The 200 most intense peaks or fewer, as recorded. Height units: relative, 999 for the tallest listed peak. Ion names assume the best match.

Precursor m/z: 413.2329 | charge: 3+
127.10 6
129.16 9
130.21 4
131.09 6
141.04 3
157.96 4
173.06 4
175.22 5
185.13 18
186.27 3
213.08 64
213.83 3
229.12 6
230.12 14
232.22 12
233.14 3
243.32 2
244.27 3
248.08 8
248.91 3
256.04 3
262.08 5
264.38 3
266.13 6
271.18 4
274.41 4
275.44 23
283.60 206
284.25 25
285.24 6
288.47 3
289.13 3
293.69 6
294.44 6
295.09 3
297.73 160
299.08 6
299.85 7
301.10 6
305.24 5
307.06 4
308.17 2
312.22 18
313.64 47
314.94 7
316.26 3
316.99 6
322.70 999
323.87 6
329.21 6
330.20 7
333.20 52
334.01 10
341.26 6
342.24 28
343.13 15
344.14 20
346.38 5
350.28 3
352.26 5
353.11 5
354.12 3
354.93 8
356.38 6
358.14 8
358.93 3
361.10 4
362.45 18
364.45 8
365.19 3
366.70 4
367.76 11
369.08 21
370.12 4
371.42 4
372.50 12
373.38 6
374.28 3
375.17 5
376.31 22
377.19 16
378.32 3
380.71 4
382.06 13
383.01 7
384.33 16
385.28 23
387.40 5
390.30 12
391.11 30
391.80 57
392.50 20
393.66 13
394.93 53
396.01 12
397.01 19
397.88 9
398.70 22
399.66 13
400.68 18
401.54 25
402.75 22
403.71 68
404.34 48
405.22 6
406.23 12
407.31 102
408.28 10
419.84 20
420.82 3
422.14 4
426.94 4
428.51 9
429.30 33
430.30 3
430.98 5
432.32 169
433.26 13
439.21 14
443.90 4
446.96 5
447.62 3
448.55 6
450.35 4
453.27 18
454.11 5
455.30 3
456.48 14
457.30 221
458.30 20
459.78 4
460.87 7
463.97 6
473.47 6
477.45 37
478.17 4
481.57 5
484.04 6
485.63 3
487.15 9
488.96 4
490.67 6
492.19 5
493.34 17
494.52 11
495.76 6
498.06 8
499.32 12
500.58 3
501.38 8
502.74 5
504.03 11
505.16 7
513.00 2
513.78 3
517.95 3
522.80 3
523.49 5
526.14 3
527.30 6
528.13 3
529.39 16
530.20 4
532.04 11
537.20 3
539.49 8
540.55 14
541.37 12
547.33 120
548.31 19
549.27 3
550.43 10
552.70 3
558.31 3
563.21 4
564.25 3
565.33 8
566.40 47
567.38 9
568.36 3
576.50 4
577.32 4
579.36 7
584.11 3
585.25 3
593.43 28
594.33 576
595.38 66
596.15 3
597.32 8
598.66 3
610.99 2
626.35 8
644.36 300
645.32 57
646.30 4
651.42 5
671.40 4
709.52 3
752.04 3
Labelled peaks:
297.73 b3²⁺
322.70 y6²⁺
333.20 y3
403.71 b5²⁺
407.31 parent-H2O³⁺
429.30 a2
432.32 y4
433.26 y4 13C
457.30 b2
458.30 b2 13C
547.33 y5
548.31 y5 13C
566.40 a3
594.33 b3
595.38 b3 13C
644.36 y6
645.32 y6 13C
Leading candidate: [TMT6plex]-NLHPDVTGR
Reliability: confident
Theoretical neutral mass: 1236.6778 Da | Mass error: -0.7 ppm | Share of listed intensity explained: 61% | Bonds covered: 5 of 8 | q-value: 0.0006 | Observed mass: 1236.677 Da

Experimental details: The sample was obtained from Homo sapiens. Sample conditions: fraction: 17. The digesting enzyme was trypsin. MS instrument: Orbitrap Fusion Lumos | fragmentation: CID. Low-resolution MS/MS; allow 0.5 m/z on fragment masses.